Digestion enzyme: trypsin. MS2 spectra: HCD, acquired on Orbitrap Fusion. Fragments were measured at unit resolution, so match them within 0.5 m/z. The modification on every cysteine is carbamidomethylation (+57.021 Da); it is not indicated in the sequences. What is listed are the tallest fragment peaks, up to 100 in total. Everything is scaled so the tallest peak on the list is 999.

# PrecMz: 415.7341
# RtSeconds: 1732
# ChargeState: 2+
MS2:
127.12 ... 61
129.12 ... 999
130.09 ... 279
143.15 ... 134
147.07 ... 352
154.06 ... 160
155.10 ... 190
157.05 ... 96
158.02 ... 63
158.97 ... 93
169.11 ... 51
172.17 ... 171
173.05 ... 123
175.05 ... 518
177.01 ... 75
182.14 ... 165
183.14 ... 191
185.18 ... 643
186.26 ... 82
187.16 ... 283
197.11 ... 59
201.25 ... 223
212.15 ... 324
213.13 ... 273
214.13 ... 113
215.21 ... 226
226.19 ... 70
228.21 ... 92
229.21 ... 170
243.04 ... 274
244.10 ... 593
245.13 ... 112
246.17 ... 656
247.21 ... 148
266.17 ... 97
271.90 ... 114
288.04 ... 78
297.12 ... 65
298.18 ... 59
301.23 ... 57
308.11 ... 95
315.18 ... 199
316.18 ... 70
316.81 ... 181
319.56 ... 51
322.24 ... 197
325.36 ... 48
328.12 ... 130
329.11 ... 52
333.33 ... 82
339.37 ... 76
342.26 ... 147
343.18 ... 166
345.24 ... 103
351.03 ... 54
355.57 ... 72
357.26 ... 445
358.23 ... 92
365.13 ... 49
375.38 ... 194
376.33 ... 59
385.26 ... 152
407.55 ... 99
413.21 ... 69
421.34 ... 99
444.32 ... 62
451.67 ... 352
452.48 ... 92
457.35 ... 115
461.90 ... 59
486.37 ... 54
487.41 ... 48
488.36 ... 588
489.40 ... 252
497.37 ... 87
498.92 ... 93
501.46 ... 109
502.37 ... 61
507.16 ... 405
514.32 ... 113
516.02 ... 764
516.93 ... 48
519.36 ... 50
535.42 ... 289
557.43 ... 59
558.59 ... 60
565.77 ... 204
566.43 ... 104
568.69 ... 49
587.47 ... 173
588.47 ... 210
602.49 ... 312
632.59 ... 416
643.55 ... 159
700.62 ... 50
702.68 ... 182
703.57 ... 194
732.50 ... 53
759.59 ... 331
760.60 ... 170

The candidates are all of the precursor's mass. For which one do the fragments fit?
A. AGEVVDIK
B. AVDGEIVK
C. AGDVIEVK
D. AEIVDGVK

C
Matching the b and y ions to the spectrum gives 6 for A, 6 for B, 10 for C and 7 for D.

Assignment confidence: confident
Identified fragments: 129.12 = b2; 147.07 = y1; 226.19 = b3-H2O; 228.21 = y2-H2O; 229.21 = y2-NH3; 244.10 = b3; 246.17 = y2; 343.18 = b4; 375.38 = y3; 376.33 = y3 isotope; 488.36 = y4; 489.40 = y4 isotope; 587.47 = y5; 759.59 = y7; 760.60 = y7 isotope